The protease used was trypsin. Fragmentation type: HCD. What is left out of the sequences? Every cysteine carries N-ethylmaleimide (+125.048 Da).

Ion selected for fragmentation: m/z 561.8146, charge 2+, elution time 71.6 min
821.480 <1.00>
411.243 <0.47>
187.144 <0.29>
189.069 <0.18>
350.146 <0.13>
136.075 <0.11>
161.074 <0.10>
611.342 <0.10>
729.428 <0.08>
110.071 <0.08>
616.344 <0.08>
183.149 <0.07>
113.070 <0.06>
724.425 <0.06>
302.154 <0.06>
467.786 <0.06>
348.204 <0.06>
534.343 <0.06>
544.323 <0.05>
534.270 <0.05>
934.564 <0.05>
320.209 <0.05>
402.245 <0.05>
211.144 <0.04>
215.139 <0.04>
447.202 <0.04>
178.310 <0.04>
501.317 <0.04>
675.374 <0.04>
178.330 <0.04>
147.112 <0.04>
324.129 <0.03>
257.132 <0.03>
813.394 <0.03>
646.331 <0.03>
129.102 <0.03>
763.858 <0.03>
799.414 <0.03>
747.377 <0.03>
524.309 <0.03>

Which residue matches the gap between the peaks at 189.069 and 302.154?
The separation is 113.085, consistent with leucine or isoleucine (L/I) at residue mass 113.084.

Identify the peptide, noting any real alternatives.
GMIPLSTYLK [99%]

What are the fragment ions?
147.112: y1 +K, 524.309: y4 +TYL, 611.342: y5 +S, 724.425: y6 +L, 821.480: y7 +P, 411.243: y7(2+), 934.564: y8 +I, 467.786: y8(2+), 189.069: b2 +GM, 302.154: b3 +I, 129.102: y1-H2O, 161.074: a2, 183.149: internal IP-CO, 211.144: internal IP, 675.374: internal PLSTYL, 136.075: imm Y

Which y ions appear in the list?
y1, y4, y5, y6, y7 and y8.

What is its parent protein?
60S ribosomal protein l21 (Rt10032_c15g5524, A0A511KME9, Rhodotorula toruloides), residues 23 to 32; the same sequence is also encoded elsewhere (other genes: 1).

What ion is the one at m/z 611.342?
m/z 611.342 is identified as y5, representing the last 5 residues (STYLK), charge 1+.